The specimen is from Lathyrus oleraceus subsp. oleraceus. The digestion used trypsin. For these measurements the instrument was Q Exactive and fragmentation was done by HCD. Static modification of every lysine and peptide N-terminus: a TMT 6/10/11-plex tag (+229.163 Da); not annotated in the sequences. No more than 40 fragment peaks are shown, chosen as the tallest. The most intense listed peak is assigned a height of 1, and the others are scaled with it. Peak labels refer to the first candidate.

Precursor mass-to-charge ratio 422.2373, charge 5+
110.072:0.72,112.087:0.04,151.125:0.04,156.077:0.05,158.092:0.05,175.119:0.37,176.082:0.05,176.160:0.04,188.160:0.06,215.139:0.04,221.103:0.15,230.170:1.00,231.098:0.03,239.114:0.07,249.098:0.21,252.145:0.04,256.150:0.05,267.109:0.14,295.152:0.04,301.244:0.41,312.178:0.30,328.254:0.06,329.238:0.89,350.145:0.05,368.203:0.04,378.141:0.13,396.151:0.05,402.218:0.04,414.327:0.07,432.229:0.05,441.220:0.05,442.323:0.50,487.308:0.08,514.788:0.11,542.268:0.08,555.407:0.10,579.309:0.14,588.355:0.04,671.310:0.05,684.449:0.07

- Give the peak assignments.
  110.072 Imm-H, 112.087 Imm-R-NH3, 158.092 y1-NH3, 175.119 y1, 230.170 whole tag, 231.098 int. ET, 239.114 int. EH-CO, 249.098 int. EH-H2O, 267.109 int. EH, 295.152 y2-NH3, 301.244 a1, 312.178 y2, 329.238 b1, 378.141 int. EEH-H2O, 396.151 int. EEH, 414.327 a2, 432.229 y8³⁺, 441.220 y3, 442.323 b2, 487.308 int. EK, 514.788 y6²⁺, 542.268 y4, 555.407 b3, 579.309 y7²⁺, 588.355 int. KET, 671.310 y5, 684.449 b4

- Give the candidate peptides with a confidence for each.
  VLLEEHEKETQ(deam)HR
Probability: 0.99

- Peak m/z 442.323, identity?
  Assignment for m/z 442.323: b2, i.e. the first 2 residues (VL), charge 1+.